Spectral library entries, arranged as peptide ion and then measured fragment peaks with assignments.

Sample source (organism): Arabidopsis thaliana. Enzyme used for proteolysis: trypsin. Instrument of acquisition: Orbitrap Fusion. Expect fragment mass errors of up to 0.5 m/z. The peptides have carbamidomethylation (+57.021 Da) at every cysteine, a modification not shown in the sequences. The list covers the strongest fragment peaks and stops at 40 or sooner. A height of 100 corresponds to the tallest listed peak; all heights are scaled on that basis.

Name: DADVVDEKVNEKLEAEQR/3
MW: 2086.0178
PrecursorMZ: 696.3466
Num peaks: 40
159.00 66 a_2
171.07 15
187.01 68 b_2
215.09 11
216.07 13
240.09 11
302.10 98 b_3
303.11 43
373.13 22
401.12 21 b_4
472.29 13
563.08 17 y_14^3+
596.90 16
632.32 44 y_5
634.25 20
672.34 16
672.92 15
690.74 25
736.93 16 y_12^2+
737.35 14
745.36 47 y_6
746.31 17 y_6 isotope
794.38 49
794.87 50 y_13^2+
795.37 50
843.92 100 y_14^2+
844.44 58
844.97 52
845.45 18
873.44 24 y_7
893.54 25 y_15^2+
894.11 23
942.51 11
950.94 21 y_16^2+
951.52 30
952.05 19
1002.50 14 y_8
1116.68 28 y_9
1117.66 17 y_9 isotope
1215.68 18 y_10
How sure: 99%